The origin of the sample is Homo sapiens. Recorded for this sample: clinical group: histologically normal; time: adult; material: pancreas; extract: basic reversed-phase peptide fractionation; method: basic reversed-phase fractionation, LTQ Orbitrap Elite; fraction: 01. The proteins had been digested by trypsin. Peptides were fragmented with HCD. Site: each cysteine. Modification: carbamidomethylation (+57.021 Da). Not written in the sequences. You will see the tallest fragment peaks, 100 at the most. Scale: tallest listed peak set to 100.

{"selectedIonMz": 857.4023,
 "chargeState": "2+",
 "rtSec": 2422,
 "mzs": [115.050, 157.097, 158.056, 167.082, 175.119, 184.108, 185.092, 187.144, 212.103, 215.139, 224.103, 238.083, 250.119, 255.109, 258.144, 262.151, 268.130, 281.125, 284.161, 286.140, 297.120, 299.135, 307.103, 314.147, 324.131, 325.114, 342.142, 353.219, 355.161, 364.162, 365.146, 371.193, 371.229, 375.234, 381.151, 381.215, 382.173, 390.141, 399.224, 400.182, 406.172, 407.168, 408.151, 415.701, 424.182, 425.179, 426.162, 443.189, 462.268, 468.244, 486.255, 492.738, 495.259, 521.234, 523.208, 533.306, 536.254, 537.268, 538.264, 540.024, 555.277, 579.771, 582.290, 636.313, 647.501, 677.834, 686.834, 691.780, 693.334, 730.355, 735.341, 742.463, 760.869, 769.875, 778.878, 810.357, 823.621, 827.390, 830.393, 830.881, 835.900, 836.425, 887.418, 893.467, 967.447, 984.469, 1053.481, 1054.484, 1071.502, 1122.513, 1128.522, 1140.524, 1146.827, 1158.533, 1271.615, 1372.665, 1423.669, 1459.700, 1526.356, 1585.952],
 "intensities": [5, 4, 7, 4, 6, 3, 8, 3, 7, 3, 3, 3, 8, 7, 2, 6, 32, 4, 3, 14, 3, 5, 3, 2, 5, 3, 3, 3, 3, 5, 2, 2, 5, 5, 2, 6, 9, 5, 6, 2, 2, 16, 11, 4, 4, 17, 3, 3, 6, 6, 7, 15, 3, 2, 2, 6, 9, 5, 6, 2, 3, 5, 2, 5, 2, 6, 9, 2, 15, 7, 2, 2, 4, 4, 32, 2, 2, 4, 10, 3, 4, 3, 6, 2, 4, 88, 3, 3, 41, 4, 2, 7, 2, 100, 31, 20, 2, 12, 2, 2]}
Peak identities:
157.097	PS-CO internal
158.056	b(1)
167.082	PS-H2O internal
175.119	y(1)
185.092	PS internal
187.144	TI-CO internal
215.139	TI internal
238.083	b(2)-NH3
255.109	b(2)
262.151	y(2)
268.130	PST-H2O internal
286.140	PST internal
314.147	a(3)
324.131	b(3)-H2O
325.114	b(3)-NH3
342.142	b(3)
375.234	y(3)
399.224	PSTI internal
425.179	b(4)-H2O
426.162	b(4)-NH3
443.189	b(4)
462.268	y(4)
486.255	PSTIS internal
492.738	y(9) 2+
523.208	PGHCA internal
533.306	y(5)
536.254	y(10) 2+
538.264	b(5)-H2O
579.771	y(11) 2+
636.313	y(12) 2+
677.834	y(13)-H2O 2+
686.834	y(13) 2+
693.334	y(6)
730.355	y(14) 2+
769.875	y(15)-H2O 2+
778.878	y(15) 2+
810.357	b(8)-NH3
827.390	b(8)
830.393	y(7)
887.418	y(8)
967.447	y(9)-NH3
984.469	y(9)
1054.484	y(10)-NH3
1071.502	y(10)
1140.524	y(11)-H2O
1158.533	y(11)
1271.615	y(12)
1372.665	y(13)
1459.700	y(14)
Plausible peptides: {"[Carbamyl]-NPSTISSPGHCASLSR": 0.99}
Modified residues: carbamylation on the N-terminus
Molecular formula: C68H112N24O26S
Monoisotopic mass: 1712.7900 Da
Explained intensity: 76%
From protein: Regenerating islet-derived protein 3-alpha (REG3A, Q06141)
Protein positions: 136-151
Precursor neutral mass: 1712.790 Da